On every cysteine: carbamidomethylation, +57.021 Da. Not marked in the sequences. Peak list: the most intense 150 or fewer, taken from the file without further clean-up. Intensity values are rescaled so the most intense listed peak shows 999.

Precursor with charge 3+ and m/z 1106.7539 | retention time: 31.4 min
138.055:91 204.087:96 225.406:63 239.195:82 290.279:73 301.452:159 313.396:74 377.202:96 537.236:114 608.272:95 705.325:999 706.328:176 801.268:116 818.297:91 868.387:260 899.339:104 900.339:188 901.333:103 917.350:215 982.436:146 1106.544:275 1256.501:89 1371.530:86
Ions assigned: 377.202 y3 +TEK, 537.236 y4 +C, 608.272 y5 +A, 705.325 y6 +P, 868.387 y7 +Y, 982.436 y8 +N, 1256.501 y10 +NC, 818.297 b6, 917.350 b7 +V, 801.268 b6-NH3, 899.339 b7-H2O, 900.339 b7-NH3, 1371.530 b11-NH3, 706.328 y6 M+1
Candidate: QYNCDHVPDCVDNSDENNCNYPACTEK
Confidence in the match: fairly confident
Elemental formula: C131H192N40O54S4
Theoretical neutral mass: 3317.2390 Da
Intensity explained: 73%
Cleavages seen: 9 of 26
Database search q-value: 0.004
Source protein: Low-density lipoprotein receptor-related protein 2 (lrp2b, A0A8M9Q8X3)
Species: Danio rerio
Measured neutral mass: 3317.240 Da
Order not fixed by the main ion series: Q1-H6, P8-N17, N18-C19, T25-K27

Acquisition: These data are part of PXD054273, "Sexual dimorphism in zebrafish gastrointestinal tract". Sample species: Danio rerio. Conditions of this sample: material: gastrointestinal tract. The protease here was trypsin. These are HCD spectra acquired on Q Exactive HF.